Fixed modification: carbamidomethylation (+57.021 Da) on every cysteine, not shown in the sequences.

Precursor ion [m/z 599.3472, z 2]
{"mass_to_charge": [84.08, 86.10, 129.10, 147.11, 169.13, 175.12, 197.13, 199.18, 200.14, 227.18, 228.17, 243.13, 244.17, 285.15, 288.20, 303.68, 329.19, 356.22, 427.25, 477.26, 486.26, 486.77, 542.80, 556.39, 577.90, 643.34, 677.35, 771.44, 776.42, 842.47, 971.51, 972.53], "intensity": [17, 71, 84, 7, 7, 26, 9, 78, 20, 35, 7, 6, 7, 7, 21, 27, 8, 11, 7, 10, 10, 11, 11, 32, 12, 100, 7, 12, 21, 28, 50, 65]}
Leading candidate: LIEAKPEELR - 50% / IIEAKPEELR - 50%
I/L variants: identical fragment masses.
Precursor neutral mass: 1196.680 Da
Fragment annotation for the first candidate:
175.12 y1
288.20 y2
643.34 y5
771.44 y6
842.47 y7
971.51 y8
486.26 y8^2
542.80 y9^2
227.18 b2
356.22 b3
427.25 b4
477.26 y8-H2O^2
199.18 a2
200.14 internal AK
243.13 internal IE
84.08 Imm-K-NH3
86.10 Imm-L/I

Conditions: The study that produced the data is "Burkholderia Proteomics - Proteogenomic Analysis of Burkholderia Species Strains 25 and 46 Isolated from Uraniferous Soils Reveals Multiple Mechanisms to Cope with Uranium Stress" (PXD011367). Taxon: Burkholderia sp. H5.7(2011). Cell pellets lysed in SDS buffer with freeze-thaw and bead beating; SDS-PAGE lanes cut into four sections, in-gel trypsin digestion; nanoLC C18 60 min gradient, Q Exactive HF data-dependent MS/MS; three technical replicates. Experimental condition: strain: SRS-46; genome: SAMN08567954; material: cells; treatment: uranyl nitrate; dose: 1000 µM uranium; time: 1 day; medium: 4 M medium with 0.04% yeast extract. The digest was prepared with trypsin.